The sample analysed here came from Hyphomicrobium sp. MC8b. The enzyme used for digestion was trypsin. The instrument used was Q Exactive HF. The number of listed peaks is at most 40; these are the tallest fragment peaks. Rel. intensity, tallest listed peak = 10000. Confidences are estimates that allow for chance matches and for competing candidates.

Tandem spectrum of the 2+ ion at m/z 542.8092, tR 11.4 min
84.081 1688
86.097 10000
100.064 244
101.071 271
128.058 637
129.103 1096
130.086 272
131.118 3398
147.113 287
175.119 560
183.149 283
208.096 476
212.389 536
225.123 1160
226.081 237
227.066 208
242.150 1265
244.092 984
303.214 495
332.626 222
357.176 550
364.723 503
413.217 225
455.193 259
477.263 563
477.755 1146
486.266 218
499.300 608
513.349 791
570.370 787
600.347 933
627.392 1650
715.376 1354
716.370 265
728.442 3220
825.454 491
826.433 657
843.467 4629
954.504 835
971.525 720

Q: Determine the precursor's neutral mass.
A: Mass (neutral) 1083.604 Da, computed as (m/z − 1.00728) × 2.

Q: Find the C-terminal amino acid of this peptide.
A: Lysine, written K.

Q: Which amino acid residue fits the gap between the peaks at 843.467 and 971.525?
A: Peak-to-peak difference 128.058; matches glutamine (Q), residue mass 128.059.

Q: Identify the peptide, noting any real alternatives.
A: IQDTGGPIRK, 99%

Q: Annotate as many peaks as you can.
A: Imm-K-NH3 (84.08) | Imm-L/I (86.10) | Imm-Q (101.07) | y1-H2O (129.10) | y1-NH3 (130.09) | y1 (147.11) | b2-NH3 (225.12) | b2 (242.15) | QD internal (244.09) | y2 (303.21) | b3 (357.18) | y7++ (364.72) | y9-H2O++ (477.26) | y9-NH3++ (477.76) | y9++ (486.27) | y4 (513.35) | y5 (570.37) | y6 (627.39) | y7 (728.44) | y8-H2O (825.45) | y8-NH3 (826.43) | y8 (843.47) | y9-NH3 (954.50) | y9 (971.53)

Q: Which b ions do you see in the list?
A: b2 and b3.

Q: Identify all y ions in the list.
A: y1, y2, y4, y5, y6, y7, y8 and y9.